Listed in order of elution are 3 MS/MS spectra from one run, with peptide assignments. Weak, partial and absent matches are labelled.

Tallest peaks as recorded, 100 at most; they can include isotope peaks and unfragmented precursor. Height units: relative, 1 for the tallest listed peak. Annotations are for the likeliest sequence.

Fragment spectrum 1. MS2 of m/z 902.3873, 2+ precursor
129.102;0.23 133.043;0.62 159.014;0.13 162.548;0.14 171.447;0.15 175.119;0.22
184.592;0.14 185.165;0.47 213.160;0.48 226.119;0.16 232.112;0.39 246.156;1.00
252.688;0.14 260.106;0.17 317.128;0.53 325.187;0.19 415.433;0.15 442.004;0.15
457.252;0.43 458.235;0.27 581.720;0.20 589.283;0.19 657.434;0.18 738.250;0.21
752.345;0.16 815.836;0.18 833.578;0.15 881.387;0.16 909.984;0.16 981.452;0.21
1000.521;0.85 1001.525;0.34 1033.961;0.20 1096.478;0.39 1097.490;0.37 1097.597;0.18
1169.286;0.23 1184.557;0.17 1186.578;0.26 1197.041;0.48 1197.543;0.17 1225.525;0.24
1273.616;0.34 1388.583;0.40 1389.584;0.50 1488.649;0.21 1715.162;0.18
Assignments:
175.12: y1
246.16: y2
458.24: y4
589.28: y5
752.35: y6
881.39: y7
1096.48: y9
1225.53: y10
1388.58: y11
317.13: b3
815.84: y13-NH3 2+
129.10: a2
133.04: imm(C(cam))
1097.49: y9 M+1
1389.58: y11 M+1
Proposed peptide: GVC(+57.02)VYENTEYMPN(+0.98)AR
Probability correct: 0.95
Theoretical neutral mass: 1802.7604 Da | Organism: Sparus aurata | Residues the ladder does not order: G1-C3, N7-T8, P12-N13

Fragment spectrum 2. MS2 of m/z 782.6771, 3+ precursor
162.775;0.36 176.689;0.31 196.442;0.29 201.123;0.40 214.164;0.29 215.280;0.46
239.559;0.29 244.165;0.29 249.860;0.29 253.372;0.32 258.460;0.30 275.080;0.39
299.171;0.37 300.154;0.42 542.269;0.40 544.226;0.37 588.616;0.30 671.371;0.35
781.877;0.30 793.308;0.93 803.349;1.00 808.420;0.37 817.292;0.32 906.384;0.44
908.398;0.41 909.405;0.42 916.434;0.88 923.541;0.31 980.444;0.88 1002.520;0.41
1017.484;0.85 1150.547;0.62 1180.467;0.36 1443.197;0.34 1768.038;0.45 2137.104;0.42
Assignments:
244.17: y2
803.35: y7
916.43: y8
1017.48: y9
793.31: b7
906.38: b8
1180.47: b10
Proposed peptide: DGRFSDDLC(+57.02)NFTLSDNENPK picked at isotope +2
Probability correct: 0.90
Theoretical neutral mass: 2343.0074 Da | Organism: Sparus aurata | Residues the ladder does not order: D1-D7, C9-N10, S14-N18, P19-K20

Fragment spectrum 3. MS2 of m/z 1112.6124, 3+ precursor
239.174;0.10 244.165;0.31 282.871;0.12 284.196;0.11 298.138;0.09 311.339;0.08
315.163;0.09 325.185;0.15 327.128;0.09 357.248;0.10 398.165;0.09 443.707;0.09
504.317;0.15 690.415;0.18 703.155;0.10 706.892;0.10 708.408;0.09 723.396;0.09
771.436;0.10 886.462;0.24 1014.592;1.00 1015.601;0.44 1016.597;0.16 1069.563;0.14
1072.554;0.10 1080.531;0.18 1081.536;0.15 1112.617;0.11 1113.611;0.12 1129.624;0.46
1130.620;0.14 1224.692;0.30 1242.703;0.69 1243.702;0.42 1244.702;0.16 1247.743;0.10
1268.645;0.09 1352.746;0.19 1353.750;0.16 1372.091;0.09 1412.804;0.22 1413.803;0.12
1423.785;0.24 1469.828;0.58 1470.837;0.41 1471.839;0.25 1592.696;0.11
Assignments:
244.17: y2
357.25: y3
504.32: y4
690.42: y6
1014.59: y9
1129.62: y10
1242.70: y11
1412.80: y13
1469.83: y14
284.20: b3
1224.69: b12
1352.75: b13
1423.79: b14
315.16: internal NLS
325.19: internal PNL
327.13: internal DPN
1015.60: y9 M+1
1016.60: y9 M+2
1130.62: y10 M+1
1243.70: y11 M+1
1244.70: y11 M+2
1353.75: b13 M+1
1413.80: y13 M+1
1470.84: y14 M+1
1471.84: y14 M+2
Proposed peptide: GLIDGTN(+0.98)GLRLLQAQESVGGILDPNLSVFLPK
Probability correct: 0.75
Runners-up: none of these (prob. 0.25)

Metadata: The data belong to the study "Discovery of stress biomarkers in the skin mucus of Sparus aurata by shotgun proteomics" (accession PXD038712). Sample: Sparus aurata. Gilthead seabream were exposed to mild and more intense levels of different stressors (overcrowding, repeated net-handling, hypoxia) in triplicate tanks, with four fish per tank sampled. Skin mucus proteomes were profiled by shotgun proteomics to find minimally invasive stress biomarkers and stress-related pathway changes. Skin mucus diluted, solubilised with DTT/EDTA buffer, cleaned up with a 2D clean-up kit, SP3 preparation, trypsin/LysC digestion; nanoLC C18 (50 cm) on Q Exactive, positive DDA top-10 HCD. Proteins were subjected to digestion with trypsin. Instrument | Q Exactive.